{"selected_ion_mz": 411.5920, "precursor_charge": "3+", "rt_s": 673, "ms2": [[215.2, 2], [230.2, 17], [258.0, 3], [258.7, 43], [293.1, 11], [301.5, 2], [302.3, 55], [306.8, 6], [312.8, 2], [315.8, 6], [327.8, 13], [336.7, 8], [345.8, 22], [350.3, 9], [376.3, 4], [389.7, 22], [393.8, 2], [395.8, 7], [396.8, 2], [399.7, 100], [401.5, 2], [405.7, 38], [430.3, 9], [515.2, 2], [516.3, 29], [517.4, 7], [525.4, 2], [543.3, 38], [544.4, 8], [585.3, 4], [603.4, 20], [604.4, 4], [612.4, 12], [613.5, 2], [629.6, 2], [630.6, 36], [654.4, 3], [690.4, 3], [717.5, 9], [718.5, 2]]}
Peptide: [TMT6plex]-LSLSSGT[Dehydrated]K[TMT6plex]
Chance of being right: 85%
Modifications: a TMT 6/10/11-plex tag on the N-terminus, dehydration on T7 and a TMT 6/10/11-plex tag on K8 | Calculated mass: 1231.7542 Da | Explained intensity: 64% | Bond coverage: 6 of 7 | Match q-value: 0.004 | Protein's organism: Homo sapiens | Observed mass: 1231.754 Da | Stretches of unproven order: L1-S2
Peak annotations:
ion	m/z
y2++	230.2
y3++	258.7
y4-H2O++	293.1
y4++	302.3
b4-H2O++	306.8
b4++	315.8
y5-H2O++	336.7
y5++	345.8
b5-H2O++	350.3
y1	376.3
p-H2O+++	405.7
b2	430.3
y3	516.3
y3 iso1	517.4
b3	543.3
b3 iso1	544.4
y4	603.4
y4 iso1	604.4
b4-H2O	612.4
b4-H2O iso1	613.5
y5	690.4
b5	717.5
b5 iso1	718.5

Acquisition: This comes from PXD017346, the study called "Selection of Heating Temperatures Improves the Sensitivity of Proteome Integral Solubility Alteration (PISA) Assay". Organism: Homo sapiens. Recorded for this sample: material: cell line lysate. Digestion of the proteins employed trypsin. Instrument = Orbitrap Fusion; fragmentation = CID. MS2 resolution: low (0.5 m/z tolerance).